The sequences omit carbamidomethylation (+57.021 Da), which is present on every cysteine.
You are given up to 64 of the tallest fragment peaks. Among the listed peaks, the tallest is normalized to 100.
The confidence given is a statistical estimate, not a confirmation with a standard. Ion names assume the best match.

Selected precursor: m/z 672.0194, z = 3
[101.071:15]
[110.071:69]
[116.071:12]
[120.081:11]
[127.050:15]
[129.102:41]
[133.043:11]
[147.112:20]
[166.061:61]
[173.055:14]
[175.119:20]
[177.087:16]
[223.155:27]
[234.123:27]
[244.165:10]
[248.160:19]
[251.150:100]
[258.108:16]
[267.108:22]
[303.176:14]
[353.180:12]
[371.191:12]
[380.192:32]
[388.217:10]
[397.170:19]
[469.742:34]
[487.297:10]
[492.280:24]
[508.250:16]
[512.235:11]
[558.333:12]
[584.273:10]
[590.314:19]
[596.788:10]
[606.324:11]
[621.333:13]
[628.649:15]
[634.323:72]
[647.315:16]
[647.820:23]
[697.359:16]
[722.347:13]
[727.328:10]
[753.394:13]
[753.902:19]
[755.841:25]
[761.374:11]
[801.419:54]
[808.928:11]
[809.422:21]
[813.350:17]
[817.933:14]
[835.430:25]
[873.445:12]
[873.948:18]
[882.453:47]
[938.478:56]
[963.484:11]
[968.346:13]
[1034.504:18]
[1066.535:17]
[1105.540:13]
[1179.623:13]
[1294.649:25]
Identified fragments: 175.119: y1 +R, 303.176: y2 +Q, 487.297: y4 +AL, 558.333: y5 +A, 801.419: y7 +EN, 938.478: y8 +H, 469.742: y8²⁺, 1066.535: y9 +Q, 1179.623: y10 +L, 590.314: y10²⁺, 1294.649: y11 +D, 697.359: y12²⁺ +V, 753.902: y13²⁺ +L, 817.933: y14²⁺ +Q, 882.453: y15²⁺ +E, 634.323: y16³⁺ +H, 251.150: b2 +IH, 380.192: b3 +E, 508.250: b4 +Q, 621.333: b5 +L, 835.430: b7 +VD, 808.928: y14-H2O²⁺, 809.422: y14-NH3²⁺, 873.445: y15-H2O²⁺, 873.948: y15-NH3²⁺, 223.155: a2, 258.108: int(EQ), 267.108: int(HE), 353.180: int(EQL-H2O), 371.191: int(EQL), 101.071: Q immonium, 110.071: H immonium
Peptide: IHEQLVDLQHENAALQR (99%)
Monoisotopic mass: 2013.0392 Da | Precursor mass error: -1.4 ppm | Share of listed intensity explained: 61% | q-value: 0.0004 | Protein: Major antigen-like (LOC116302483, A0A6P8IMP2) | Protein positions: 1270-1286 | Observed mass: 2013.036 Da

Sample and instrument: Taxonomy: Actinia fragacea. Recorded for this sample: extract: SDT buffer protein extract, trypsin digest. Enzyme: trypsin. Note that the instrument was Q Exactive HF.